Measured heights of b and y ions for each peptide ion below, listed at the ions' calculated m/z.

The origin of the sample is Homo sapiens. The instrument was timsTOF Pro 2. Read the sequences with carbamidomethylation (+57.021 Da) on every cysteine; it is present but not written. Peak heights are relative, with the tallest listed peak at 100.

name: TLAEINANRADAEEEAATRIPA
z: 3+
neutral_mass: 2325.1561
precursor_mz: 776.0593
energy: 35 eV
mass: [215.139,286.176,300.192,414.732,415.219,456.293,479.254,527.786,528.303,543.775,557.341,585.299,620.818,628.378,642.346,685.339,699.415,713.383,749.860,750.376,807.398,814.382,827.426,828.457,842.916,849.900,885.419,899.938,956.480,957.500,983.527,1013.993,1021.001,1054.564,1056.519,1070.535,1086.543,1113.062,1119.062,1157.580,1169.591,1240.628,1272.607,1369.671]
rel: [21,18,5,23,50,16,15,21,12,6,21,32,18,50,21,15,80,14,32,16,20,23,2,25,23,11,13,53,76,9,12,25,59,15,100,39,7,17,16,3,6,8,2,12]
assignment: ["b2","b3","y3","y8^2","b4","y4","y9^2","b10^2","b5","y10^2","y5","b11^2","b12^2","y6","b6","b13^2","y7","b7","b14^2","y14^2","y15^2","b15^2","b8","y8","y16^2","b16^2","b17^2","y17^2","y18^2","y9","b9","b19^2","y19^2","b10","y20^2","b20^2","y10","y21^2","b21^2","y11","b11","b12","y12","b13"]

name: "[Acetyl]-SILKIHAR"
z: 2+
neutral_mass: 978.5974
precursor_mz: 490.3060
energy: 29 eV
mass: [243.134,246.156,356.218,383.215,496.299,597.397,624.394,734.456,737.478,805.493,850.562]
rel: [11,9,26,41,68,8,100,7,44,9,7]
assignment: ["b2","y2","b3","y3","y4","b5","y5","b6","y6","b7","y7"]

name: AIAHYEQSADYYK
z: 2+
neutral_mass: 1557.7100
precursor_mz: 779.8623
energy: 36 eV
mass: [256.166,310.176,393.224,473.239,556.288,588.266,659.304,685.330,746.336,813.389,874.394,900.421,971.458,1003.437,1086.485,1166.500,1249.548,1303.559,1374.596,1412.612]
rel: [70,46,70,65,49,96,26,46,26,53,100,43,36,22,35,59,60,9,59,63]
assignment: ["b3","y2","b4","y3","b5","y4","y5","b6","y6","b7","y7","b8","b9","y8","b10","y9","b11","y10","y11","b12"]

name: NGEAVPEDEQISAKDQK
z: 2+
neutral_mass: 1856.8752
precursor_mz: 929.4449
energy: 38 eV
mass: [301.114,372.151,390.198,471.220,518.293,676.362,697.315,789.446,812.342,941.385,1046.548,1069.443,1182.527,1387.670,1486.738,1583.718]
rel: [61,30,88,71,26,65,52,52,74,100,26,99,69,32,61,14]
assignment: ["b3","b4","y3","b5","y4","y6","b7","y7","b8","b9","y9","b10","b11","y12","y13","b15"]

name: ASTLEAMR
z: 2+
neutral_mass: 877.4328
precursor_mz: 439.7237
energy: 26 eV
mass: [306.159,377.197,502.251,506.239,619.323,720.371,807.403]
rel: [9,28,10,100,45,69,20]
assignment: ["y2","y3","b5","y4","y5","y6","y7"]

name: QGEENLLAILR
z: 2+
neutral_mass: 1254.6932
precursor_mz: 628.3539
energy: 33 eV
mass: [288.203,315.130,401.287,444.173,472.324,558.215,585.408,671.299,698.492,784.384,812.535,855.421,941.578,968.505,1070.620,1127.642]
rel: [56,28,33,31,70,26,100,14,25,23,42,31,18,16,34,4]
assignment: ["y2","b3","y3","b4","y4","b5","y5","b6","y6","b7","y7","b8","y8","b9","y9","y10"]

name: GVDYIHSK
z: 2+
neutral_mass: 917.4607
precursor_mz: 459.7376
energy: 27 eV
mass: [234.145,272.124,371.204,435.187,484.288,548.271,647.351,685.330,762.378,772.362]
rel: [5,13,31,9,17,4,31,6,100,8]
assignment: ["y2","b3","y3","b4","y4","b5","y5","b6","y6","b7"]

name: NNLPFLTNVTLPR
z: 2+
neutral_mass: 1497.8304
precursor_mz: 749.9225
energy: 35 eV
mass: [229.093,272.172,342.177,385.256,439.230,486.303,699.382,699.415,800.430,800.462,913.547,1013.541,1157.668]
rel: [72,98,29,61,31,100,58,59,38,100,44,29,77]
assignment: ["b2","y2","b3","y3","b4","y4","b6","y6","b7","y7","y8","b9","y10"]

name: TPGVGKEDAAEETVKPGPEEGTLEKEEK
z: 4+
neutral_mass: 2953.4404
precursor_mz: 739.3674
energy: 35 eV
mass: [276.155,335.182,405.198,428.214,463.733,467.248,528.254,531.769,540.314,592.775,643.299,644.817,662.336,669.357,721.854,756.881,775.420,784.384,785.902,835.436,855.421,876.467,885.960,926.458,933.489,946.965,950.481,1015.002,1050.521,1055.500,1062.531,1090.521,1184.543,1208.074,1285.591,1345.648,1384.659,1442.701]
rel: [10,48,27,100,58,87,78,71,35,52,54,86,32,33,79,51,41,50,64,40,47,25,85,55,51,68,78,49,32,70,23,25,51,9,23,38,29,44]
assignment: ["y2","b7^2","y3","b9^2","b10^2","y8^2","b11^2","y9^2","b6","b12^2","b13^2","y11^2","y5","b7","y13^2","b15^2","y6","b8","y14^2","y15^2","b9","y7","y16^2","b10","y8","b19^2","y17^2","y18^2","y19^2","b11","y9","b22^2","b12","y22^2","b13","y12","b14","y13"]

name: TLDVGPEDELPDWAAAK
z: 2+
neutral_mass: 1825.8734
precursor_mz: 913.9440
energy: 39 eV
mass: [330.166,360.224,429.234,486.256,546.303,712.351,758.383,827.378,1069.505,1341.632,1398.654]
rel: [70,64,64,69,76,100,59,66,14,66,15]
assignment: ["b3","y4","b4","b5","y5","b7","y7","b8","b10","y12","y13"]